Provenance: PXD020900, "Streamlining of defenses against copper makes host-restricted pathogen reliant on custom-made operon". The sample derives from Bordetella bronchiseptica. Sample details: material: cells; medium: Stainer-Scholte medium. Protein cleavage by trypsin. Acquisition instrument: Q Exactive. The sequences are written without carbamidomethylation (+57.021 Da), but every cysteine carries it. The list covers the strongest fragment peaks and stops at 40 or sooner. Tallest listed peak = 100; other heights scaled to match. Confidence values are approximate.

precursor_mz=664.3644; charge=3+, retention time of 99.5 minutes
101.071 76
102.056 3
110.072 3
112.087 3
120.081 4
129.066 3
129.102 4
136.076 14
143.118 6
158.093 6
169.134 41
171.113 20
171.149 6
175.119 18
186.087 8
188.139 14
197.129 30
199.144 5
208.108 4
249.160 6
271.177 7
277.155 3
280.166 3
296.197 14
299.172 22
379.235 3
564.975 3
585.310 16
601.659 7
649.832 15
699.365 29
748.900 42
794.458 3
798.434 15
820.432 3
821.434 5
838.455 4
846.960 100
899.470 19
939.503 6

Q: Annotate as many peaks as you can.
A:
ion	m/z
imm Q	101.071
imm E	102.056
imm R-17	112.087
GA internal	129.066
a2	143.118
y1-17	158.093
PV-28 internal	169.134
b2	171.113
VV-28 internal	171.149
y1	175.119
GQ internal	186.087
PV internal	197.129
VV internal	199.144
a3	271.177
PVV internal	296.197
b3	299.172
y17^3	564.975
y12^2	585.310
y13^2	649.832
y14^2	699.365
y15^2	748.900
y16^2	798.434
y17-17^2	838.455
y17^2	846.960
y10	899.470
y19^2	939.503

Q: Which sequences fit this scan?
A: LGQPVVVENRPGASGNIGAR
Conf.: near certain
Close rivals: none found